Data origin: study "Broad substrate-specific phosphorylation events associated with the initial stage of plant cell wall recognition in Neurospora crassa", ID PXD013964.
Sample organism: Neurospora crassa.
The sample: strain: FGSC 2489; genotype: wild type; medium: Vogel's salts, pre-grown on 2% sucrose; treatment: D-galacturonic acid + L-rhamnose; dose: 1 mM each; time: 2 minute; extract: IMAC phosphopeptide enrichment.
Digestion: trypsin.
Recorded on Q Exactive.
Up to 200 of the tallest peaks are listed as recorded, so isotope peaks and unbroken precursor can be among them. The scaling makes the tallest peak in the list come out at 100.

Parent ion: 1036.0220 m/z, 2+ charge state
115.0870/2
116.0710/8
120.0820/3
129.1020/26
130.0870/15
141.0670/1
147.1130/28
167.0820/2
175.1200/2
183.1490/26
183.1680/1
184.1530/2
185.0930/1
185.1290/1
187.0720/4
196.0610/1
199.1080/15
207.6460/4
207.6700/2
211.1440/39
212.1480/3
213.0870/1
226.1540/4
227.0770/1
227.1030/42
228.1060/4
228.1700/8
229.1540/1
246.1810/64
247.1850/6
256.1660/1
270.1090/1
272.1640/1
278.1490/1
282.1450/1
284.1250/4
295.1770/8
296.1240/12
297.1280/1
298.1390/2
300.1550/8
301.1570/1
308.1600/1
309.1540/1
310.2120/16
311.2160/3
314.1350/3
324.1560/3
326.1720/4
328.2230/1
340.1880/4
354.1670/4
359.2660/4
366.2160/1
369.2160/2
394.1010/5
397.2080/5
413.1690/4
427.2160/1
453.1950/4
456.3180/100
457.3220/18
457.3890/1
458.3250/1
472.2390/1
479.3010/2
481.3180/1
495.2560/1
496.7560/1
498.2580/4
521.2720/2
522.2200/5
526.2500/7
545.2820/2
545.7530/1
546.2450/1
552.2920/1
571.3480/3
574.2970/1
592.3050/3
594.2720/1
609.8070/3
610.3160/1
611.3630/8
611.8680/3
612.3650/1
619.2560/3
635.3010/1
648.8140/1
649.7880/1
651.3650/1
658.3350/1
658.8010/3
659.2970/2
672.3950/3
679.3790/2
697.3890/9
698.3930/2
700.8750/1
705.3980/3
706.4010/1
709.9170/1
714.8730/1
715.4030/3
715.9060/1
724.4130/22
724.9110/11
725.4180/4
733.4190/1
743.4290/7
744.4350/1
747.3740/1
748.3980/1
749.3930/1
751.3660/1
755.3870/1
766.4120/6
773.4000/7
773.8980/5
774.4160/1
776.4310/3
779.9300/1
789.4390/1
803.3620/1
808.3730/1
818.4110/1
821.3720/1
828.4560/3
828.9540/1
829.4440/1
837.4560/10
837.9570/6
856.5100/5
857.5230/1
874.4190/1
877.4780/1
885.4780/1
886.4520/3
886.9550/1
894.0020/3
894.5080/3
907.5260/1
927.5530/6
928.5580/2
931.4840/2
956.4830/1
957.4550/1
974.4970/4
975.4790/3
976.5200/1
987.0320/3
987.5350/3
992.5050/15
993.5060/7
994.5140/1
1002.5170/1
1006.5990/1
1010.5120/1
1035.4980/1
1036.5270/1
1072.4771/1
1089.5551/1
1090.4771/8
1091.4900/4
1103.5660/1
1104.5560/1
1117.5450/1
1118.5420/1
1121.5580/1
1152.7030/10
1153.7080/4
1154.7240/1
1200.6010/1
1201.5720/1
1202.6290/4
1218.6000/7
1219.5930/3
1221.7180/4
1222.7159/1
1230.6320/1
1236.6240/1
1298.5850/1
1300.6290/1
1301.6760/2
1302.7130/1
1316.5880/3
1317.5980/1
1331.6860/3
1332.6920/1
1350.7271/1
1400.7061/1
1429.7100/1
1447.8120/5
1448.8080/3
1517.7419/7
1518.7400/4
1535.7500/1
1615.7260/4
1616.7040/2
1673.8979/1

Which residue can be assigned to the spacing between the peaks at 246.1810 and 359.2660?
Spacing 113.0850 -> leucine or isoleucine (L/I), residue mass 113.0841.

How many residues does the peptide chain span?
Peptide length = 19 residues.

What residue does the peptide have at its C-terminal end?
Lysine, symbol K.

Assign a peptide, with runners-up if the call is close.
ADLPEPES(+79.97)PKALATDPIVK
ID confidence: 99%

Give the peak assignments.
m/z 147.1130: y1
m/z 246.1810: y2
m/z 359.2660: y3
m/z 456.3180: y4
m/z 571.3480: y5
m/z 672.3950: y6
m/z 743.4290: y7
m/z 856.5100: y8
m/z 927.5530: y9
m/z 1152.7030: y11
m/z 773.4000: y14++
m/z 886.4520: y16++
m/z 187.0720: b2
m/z 300.1550: b3
m/z 397.2080: b4
m/z 526.2500: b5
m/z 1615.7260: b15
m/z 808.3730: b15++
m/z 129.1020: y1-H2O
m/z 130.0870: y1-NH3
m/z 228.1700: y2-H2O
m/z 229.1540: y2-NH3
m/z 1221.7180: y12-H3PO4
m/z 611.3630: y12-H3PO4++
m/z 1447.8120: y14-H3PO4
m/z 724.4130: y14-H3PO4++
m/z 1673.8979: y16-H3PO4
m/z 837.4560: y16-H3PO4++
m/z 894.0020: y17-H3PO4++
m/z 282.1450: b3-H2O
m/z 821.3720: b8-H3PO4
m/z 1117.5450: b11-H3PO4
m/z 1230.6320: b12-H3PO4
m/z 1301.6760: b13-H3PO4
m/z 1517.7419: b15-H3PO4
m/z 272.1640: a3
m/z 369.2160: a4
m/z 498.2580: a5
m/z 987.0320: p-H3PO4++
m/z 183.1490: internal LP-CO
m/z 185.0930: internal DP-CO
m/z 185.1290: internal AL
m/z 199.1080: internal PE-CO
m/z 211.1440: internal LP
m/z 213.0870: internal DP
m/z 226.1540: internal PK
m/z 227.1030: internal PE
m/z 256.1660: internal ALA
m/z 296.1240: internal TDP-H2O
m/z 310.2120: internal PIV
m/z 314.1350: internal TDP
m/z 324.1560: internal PEP
m/z 326.1720: internal DLP
m/z 340.1880: internal LPE
m/z 394.1010: internal PES(+79.97)
m/z 427.2160: internal TDPI
m/z 453.1950: internal PEPE
m/z 184.1530: internal LP-CO M+1
m/z 212.1480: internal LP M+1
m/z 228.1060: internal PE M+1
m/z 247.1850: y2 M+1
m/z 297.1280: internal TDP-H2O M+1
m/z 301.1570: b3 M+1
m/z 311.2160: internal PIV M+1
m/z 457.3220: y4 M+1
m/z 458.3250: y4 M+2
m/z 611.8680: y12-H3PO4++ M+1
m/z 612.3650: y12-H3PO4++ M+2
m/z 724.9110: y14-H3PO4++ M+1
m/z 725.4180: y14-H3PO4++ M+2
m/z 744.4350: y7 M+1
m/z 773.8980: y14++ M+1
m/z 837.9570: y16-H3PO4++ M+1
m/z 886.9550: y16++ M+1
m/z 894.5080: y17-H3PO4++ M+1
m/z 928.5580: y9 M+1
m/z 987.5350: p-H3PO4++ M+1
m/z 1118.5420: b11-H3PO4 M+1
m/z 1153.7080: y11 M+1
m/z 1222.7159: y12-H3PO4 M+1
m/z 1448.8080: y14-H3PO4 M+1
m/z 1518.7400: b15-H3PO4 M+1

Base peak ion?
What appears at m/z 456.3180 is y4, namely the last 4 residues (PIVK), charge 1+.

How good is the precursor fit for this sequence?
Error +0.4 ppm vs. calculated m/z 1036.0216.

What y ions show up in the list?
y1, y2, y3, y4, y5, y6, y7, y8, y9, y11, y14 and y16.

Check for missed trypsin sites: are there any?
The number of missed sites is 1: after K10.